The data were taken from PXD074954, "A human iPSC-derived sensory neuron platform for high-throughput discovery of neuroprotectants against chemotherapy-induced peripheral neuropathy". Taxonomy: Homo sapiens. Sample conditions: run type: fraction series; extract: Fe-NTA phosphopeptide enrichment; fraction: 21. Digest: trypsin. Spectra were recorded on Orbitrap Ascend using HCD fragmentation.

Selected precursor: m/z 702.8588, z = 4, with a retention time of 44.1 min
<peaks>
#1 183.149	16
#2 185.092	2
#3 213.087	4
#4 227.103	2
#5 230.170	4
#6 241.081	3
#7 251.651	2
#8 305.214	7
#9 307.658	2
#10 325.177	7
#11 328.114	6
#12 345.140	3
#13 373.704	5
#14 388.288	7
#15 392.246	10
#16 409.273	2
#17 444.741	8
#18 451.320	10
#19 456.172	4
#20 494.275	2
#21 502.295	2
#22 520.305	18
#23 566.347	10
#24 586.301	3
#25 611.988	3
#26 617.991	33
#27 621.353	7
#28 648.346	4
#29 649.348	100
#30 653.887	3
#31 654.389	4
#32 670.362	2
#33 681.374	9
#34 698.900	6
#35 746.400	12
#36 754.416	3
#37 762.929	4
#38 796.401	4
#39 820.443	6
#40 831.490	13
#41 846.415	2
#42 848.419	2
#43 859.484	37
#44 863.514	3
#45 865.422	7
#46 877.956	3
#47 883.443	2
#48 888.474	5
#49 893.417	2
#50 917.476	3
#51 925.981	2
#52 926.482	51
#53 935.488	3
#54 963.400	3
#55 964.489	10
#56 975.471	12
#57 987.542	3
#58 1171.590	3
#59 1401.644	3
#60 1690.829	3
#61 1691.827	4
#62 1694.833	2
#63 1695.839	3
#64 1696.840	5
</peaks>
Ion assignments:
b3: 649.35
y11-H3PO4++: 926.48
b5: 859.48
b2: 520.31
a5: 831.49
y11++: 975.47
b4: 746.40
y2: 566.35
y6-H3PO4: 964.49
y1: 451.32
b1: 392.25
y3: 681.37
y5-H3PO4: 865.42
whole tag: 305.21
a3: 621.35
y9-H3PO4++: 820.44
y7-H3PO4++: 698.90
int PDD: 328.11
int PDDQK(tmtpro): 888.47
y8-H3PO4++: 762.93
int PDDQ: 456.17
int PD: 213.09
y4: 796.40
y5: 963.40
int PDDQK(tmtpro)V: 987.54
y10-H3PO4++: 877.96
int PD-CO: 185.09
int EP: 227.10
b2-H2O: 502.30
Likeliest peptide: (tmtpro)-SQEPIPDDQK(tmtpro)VS(ph)DDDK(tmtpro) (99%)
PTMs: a TMTpro tag on the N-terminus, a TMTpro tag on K10, phosphorylation on S12 and a TMTpro tag on K16
Chemical formula: C98[13C]21H194N23[15N]6O45P
Calculated monoisotopic mass: 2807.4048 Da
Bond coverage: 10 of 15
Source protein: Protein LYRIC (MTDH, Q86UE4)
Protein's organism: Homo sapiens
Observed mass: 2807.406 Da
Stretches of unproven order: P6-V11